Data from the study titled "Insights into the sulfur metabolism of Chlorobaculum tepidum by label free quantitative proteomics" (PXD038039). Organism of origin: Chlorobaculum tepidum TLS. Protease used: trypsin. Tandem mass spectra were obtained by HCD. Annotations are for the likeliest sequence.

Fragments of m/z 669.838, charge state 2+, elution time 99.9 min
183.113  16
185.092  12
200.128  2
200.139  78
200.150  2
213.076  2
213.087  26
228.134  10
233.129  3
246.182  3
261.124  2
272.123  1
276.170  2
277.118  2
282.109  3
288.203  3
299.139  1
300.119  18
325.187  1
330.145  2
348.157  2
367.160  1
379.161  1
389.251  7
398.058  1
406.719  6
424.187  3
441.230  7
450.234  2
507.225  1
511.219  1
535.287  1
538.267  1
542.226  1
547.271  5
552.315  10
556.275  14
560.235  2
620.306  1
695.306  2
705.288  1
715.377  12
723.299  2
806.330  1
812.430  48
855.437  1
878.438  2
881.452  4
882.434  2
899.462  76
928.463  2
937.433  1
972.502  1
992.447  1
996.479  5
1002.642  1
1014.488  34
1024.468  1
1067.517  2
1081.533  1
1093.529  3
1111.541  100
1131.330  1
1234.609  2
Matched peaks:
185.09: internal SP
200.14: a2
213.09: internal PD
228.13: b2
233.13: internal PY-CO
261.12: internal PY
282.11: internal PDS-H2O
288.20: y2
300.12: internal PDS
325.19: b3
330.15: internal SPY-H2O
348.16: internal SPY
389.25: y3
406.72: y6++
424.19: internal PYY
441.23: y7-H2O++
450.23: y7++
511.22: internal SPYY
535.29: y4-NH3
547.27: y9-H2O++
552.32: y4
556.28: y9++
560.24: internal PDSPY
715.38: y5
723.30: internal PDSPYY
812.43: y6
881.45: y7-H2O
882.43: y7-NH3
899.46: y7
996.48: y8-H2O
1014.49: y8
1093.53: y9-H2O
1111.54: y9
ID: NLPDSPYYTIR
Assignment confidence: firm, 99%
Formula: C61H91N15O19
Calculated mass: 1337.6616 Da
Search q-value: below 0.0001
Protein's organism: Chlorobaculum tepidum
Order not shown by the fragments: N1-L2, I10-R11